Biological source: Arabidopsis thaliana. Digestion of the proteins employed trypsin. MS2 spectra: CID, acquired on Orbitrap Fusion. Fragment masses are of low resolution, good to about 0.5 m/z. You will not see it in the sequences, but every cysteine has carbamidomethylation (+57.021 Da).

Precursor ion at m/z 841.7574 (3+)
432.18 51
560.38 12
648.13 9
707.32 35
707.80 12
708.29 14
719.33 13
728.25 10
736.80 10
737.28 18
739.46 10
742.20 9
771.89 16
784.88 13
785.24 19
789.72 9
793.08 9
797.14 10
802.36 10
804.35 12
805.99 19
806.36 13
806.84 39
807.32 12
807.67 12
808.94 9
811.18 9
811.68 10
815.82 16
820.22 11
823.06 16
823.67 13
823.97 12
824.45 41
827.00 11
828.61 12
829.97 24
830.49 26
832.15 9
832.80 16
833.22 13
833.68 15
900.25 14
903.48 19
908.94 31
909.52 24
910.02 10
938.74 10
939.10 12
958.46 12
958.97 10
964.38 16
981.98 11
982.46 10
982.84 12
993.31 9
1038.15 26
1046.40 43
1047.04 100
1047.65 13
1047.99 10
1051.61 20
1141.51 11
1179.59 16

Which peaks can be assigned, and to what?
432.18 -> y4, 648.13 -> y6 +SE, 719.33 -> y7 +A, 964.38 -> y9 +NM, 1051.61 -> y10 +S, 1179.59 -> y11 +Q, 739.46 -> y14++ +AVQ, 908.94 -> y17++ +PIE, 560.38 -> b5, 707.32 -> b6 +F, 804.35 -> b7 +P, 736.80 -> b13++, 938.74 -> b17++, 981.98 -> b18++ +S, 1046.40 -> b19++ or b9

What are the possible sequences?
1. NKFVAFPIEAVQQSNMASEPTSK, 0.99

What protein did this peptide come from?
Nuclear pore complex protein NUP1 (NUP1, Q9CAF4), residues 622 to 644; the same sequence is also encoded elsewhere (other genes: 2).

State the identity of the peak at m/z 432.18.
m/z 432.18, ion y4, the last 4 residues (PTSK), charge 1+.